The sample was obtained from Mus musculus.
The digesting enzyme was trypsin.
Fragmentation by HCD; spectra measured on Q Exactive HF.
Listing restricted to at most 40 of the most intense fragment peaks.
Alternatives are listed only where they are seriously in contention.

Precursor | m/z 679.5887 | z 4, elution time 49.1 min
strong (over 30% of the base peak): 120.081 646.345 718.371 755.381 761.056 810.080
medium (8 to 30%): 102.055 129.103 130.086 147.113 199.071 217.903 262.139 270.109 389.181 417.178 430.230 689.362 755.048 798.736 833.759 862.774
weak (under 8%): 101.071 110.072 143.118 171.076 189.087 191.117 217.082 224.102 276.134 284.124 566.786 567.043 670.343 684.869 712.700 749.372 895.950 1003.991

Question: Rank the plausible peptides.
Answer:
1) ESAFQSEPRVSESLVRHASTSPADK: 99%

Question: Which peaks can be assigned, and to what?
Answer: 101.071 = imm Q | 102.055 = a1 | 110.072 = imm H | 120.081 = imm F | 129.103 = y1-H2O | 130.086 = y1-NH3 | 147.113 = y1 | 189.087 = a2 | 199.071 = b2-H2O | 217.082 = b2 | 262.139 = y2 | 270.109 = b3-H2O | 276.134 = internal FQ | 284.124 = internal PAD | 417.178 = b4-H2O | 430.230 = y4 | 646.345 = y18^3+ | 684.869 = y13^2+ | 689.362 = y19^3+ | 718.371 = y20^3+ | 761.056 = y21^3+ | 810.080 = y22^3+ | 833.759 = y23^3+ | 862.774 = y24^3+